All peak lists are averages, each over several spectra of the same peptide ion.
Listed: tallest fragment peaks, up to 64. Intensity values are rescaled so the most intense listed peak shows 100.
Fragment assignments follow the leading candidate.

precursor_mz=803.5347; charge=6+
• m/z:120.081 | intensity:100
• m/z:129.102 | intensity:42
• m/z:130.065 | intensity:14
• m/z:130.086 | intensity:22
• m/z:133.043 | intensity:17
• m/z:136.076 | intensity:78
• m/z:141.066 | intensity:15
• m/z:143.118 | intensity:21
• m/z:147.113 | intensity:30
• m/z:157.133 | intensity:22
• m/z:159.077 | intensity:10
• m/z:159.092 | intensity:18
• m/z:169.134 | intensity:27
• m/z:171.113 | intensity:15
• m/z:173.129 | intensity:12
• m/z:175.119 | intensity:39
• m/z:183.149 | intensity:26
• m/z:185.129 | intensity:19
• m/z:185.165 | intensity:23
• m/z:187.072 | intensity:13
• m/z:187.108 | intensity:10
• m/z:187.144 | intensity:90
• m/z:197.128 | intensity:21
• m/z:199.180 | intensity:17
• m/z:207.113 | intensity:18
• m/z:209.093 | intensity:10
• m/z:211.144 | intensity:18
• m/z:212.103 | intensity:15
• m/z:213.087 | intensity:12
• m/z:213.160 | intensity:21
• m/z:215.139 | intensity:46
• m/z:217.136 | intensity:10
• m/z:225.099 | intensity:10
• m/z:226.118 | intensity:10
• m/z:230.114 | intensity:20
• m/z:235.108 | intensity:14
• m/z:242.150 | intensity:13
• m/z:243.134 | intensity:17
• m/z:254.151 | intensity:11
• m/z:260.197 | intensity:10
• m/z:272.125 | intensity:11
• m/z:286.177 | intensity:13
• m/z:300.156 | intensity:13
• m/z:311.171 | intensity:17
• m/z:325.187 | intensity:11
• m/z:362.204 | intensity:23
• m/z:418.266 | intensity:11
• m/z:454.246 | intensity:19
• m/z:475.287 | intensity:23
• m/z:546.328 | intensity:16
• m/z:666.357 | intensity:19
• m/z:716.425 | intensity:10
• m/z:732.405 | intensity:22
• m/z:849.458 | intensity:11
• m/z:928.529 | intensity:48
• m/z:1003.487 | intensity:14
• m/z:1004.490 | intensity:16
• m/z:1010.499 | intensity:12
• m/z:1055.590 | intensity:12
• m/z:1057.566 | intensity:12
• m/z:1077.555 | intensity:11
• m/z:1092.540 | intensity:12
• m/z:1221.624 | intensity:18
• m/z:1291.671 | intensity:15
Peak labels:
120.08,Imm-F
187.14,a2
136.08,Imm-Y
215.14,b2
129.10,y1-H2O
147.11,y1
130.09,y1-NH3
197.13,b2-H2O
230.11,int. AGT
133.04,Imm-C(cam)
212.10,int. AGT-H2O
286.18,b3
300.16,int. EGI
242.15,int. LAG
1077.56,y10
418.27,y4
260.20,y2
Candidates:
1) TLAAQFNRPGHDIVDHYTYAFM(+15.99)GDGC(+57.02)MMEGISHEVC(+57.02)SLAGTLK: 20%
2) TLAAQFNRPGHDIVDHYTYAFMGDGC(+57.02)MM(+15.99)EGISHEVC(+57.02)SLAGTLK: 20%
3) TLAAQFNRPGHDIVDHYTYAFMGDGC(+57.02)M(+15.99)MEGISHEVC(+57.02)SLAGTLK: 20%
The doubt is over which residue is modified.

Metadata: Sample species: Escherichia coli. The method of fragmentation was HCD.